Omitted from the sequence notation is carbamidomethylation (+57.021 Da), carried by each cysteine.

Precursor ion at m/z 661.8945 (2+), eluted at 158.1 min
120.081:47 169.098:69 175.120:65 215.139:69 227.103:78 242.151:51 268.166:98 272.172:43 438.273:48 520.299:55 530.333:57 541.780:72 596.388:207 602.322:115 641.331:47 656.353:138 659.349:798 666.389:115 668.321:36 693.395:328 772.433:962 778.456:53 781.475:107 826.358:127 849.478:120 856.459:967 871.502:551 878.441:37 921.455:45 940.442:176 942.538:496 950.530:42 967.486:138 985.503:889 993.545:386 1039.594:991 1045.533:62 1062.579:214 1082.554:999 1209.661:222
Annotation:
175.120: y1 +R
602.322: y6
659.349: y7 +G
772.433: y8 +I
871.502: y9 +V
942.538: y10 +A
1039.594: y11 +P
520.299: y11^2
641.331: y7-H2O
169.098: internal PA
242.151: internal AGI
268.166: internal GLP
438.273: internal PAVIG
Potential peptides:
* IGLPAVIGGAGIER, 99%
Modifications: none | Molecular formula: C59H103N17O17 | Theoretical neutral mass: 1321.7718 Da | Precursor error: +2.0 ppm | Explained intensity: 43% | Bond coverage: 7 of 13 | From protein: L-lactate dehydrogenase (BN1205_023290, A0A0F7UY31) | Taxon: Toxoplasma gondii | Residues the ladder does not order: I1-L3, G9-E13

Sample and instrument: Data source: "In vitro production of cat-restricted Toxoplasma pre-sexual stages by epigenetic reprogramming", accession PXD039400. Species in the dataset: Homo sapiens and Toxoplasma gondii RH. Conditions of this sample: strain: RH AP2XII-1 mAID / AP2XI-2 mAID; material: infected human foreskin fibroblast cells; genotype: AP2XII-1 and AP2XI-2 conditional double knockdown (auxin-inducible degron); treatment: indole-3-acetic acid (AP2 depletion); time: 48 h; medium: DMEM with 10% fetal bovine serum. Protein cleavage by trypsin. Analysis was carried out on Q Exactive HF.